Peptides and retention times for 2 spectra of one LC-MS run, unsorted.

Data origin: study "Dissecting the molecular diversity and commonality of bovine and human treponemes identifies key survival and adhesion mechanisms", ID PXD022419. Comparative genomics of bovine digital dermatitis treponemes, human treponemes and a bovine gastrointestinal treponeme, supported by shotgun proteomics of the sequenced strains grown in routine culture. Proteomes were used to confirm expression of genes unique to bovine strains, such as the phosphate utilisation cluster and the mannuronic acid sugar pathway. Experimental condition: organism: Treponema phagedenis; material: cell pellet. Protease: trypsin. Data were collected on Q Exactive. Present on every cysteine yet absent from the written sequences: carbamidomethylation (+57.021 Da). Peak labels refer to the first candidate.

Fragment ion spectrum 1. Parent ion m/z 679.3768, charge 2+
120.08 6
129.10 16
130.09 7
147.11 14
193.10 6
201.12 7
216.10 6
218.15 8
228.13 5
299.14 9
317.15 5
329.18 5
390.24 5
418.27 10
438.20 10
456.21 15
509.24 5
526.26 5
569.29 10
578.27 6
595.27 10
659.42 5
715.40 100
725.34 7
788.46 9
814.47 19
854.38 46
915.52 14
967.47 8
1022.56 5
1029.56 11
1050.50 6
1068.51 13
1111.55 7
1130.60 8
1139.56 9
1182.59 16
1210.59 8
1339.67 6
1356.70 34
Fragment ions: y7 = 715.40; y8 = 814.47; y1-H2O = 129.10; PAESA internal = 456.21; y1 = 147.11; y9 = 915.52; y10 = 1029.56; PAESAI internal = 569.29; y4 = 418.27; TNT-H2O internal = 299.14; y11 = 1130.60; y1-NH3 = 130.09; b4 = 329.18; b6-H2O = 526.26; b3 = 228.13; TNT internal = 317.15
Plausible peptides:
  AGVTNTVPAESAIK [0.90]
Retention time: 35.0 min

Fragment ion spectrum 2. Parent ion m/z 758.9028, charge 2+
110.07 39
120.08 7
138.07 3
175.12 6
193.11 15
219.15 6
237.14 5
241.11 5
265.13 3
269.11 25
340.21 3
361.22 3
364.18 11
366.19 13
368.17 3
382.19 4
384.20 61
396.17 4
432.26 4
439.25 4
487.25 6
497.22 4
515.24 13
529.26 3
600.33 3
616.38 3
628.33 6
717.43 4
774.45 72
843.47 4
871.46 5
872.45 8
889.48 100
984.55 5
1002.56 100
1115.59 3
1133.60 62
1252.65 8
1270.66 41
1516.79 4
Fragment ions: y9 = 889.48; y10 = 1002.56; y8 = 774.45; y11 = 1133.60; b3 = 384.20; y12 = 1270.66; H immonium = 110.07; HM internal = 269.11; b4 = 515.24; b3-H2O = 366.19; y9-NH3 = 872.45; y12-H2O = 1252.65; F immonium = 120.08; y1 = 175.12; a2 = 219.15; b5 = 628.33; a4 = 487.25; HM-CO internal = 241.11; VH internal = 237.14; y10-H2O = 984.55; y9-H2O = 871.46; HML internal = 382.19; y7 = 717.43; HMLN(deam) internal = 497.22; y4 = 432.26; prec = 1516.79; y11-H2O = 1115.59; y6 = 616.38; a5 = 600.33; VHM internal = 368.17; y3 = 361.22
Plausible peptides:
  FVHMLN(deam)GTAIAVSR [0.99]
Retention time: 47.3 min